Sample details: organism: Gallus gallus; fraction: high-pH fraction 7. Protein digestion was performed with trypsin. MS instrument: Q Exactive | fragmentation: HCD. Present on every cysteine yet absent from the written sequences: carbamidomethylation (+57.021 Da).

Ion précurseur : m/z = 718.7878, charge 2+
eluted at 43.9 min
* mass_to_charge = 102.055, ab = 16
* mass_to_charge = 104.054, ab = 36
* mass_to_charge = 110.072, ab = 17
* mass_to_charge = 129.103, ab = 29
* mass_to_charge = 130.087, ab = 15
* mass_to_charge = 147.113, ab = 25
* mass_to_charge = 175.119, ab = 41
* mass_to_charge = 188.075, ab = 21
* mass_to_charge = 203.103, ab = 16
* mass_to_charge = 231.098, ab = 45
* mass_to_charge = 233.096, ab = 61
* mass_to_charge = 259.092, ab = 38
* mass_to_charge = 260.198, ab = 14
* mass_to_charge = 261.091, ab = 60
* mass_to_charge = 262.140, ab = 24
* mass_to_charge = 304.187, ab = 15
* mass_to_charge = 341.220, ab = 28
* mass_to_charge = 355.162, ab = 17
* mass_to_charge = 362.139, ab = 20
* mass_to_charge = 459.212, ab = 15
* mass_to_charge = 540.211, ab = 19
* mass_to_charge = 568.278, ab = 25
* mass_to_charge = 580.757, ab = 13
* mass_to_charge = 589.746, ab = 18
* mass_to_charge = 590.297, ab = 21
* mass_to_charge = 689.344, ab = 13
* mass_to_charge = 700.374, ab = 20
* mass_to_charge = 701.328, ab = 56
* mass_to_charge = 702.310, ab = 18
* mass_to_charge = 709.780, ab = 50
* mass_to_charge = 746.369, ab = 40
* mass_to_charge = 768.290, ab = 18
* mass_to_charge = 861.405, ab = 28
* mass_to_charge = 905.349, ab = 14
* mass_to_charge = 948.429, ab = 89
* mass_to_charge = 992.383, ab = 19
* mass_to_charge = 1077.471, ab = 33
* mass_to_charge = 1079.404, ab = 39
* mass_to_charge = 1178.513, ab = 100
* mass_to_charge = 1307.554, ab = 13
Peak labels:
147.113 y1 +K
262.140 y2 +D
768.290 y6
905.349 y7 +H
992.383 y8 +S
1079.404 y9 +S
540.211 y9++
589.746 y10++ +V
259.092 b2 +EE
129.103 y1-H2O
130.087 y1-NH3
102.055 a1
231.098 a2
709.780 prec-H2O++
104.054 M immonium
110.072 H immonium
Plausible peptides:
1. EEVSSHDMEMDK - 0.99
Mods: none; Monoisotopic mass: 1435.5595 Da; Cleavages seen: 7 of 11; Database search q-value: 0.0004; Protein's organism: Gallus gallus; Observed mass: 1435.561 Da; Residues the ladder does not order: D7-M10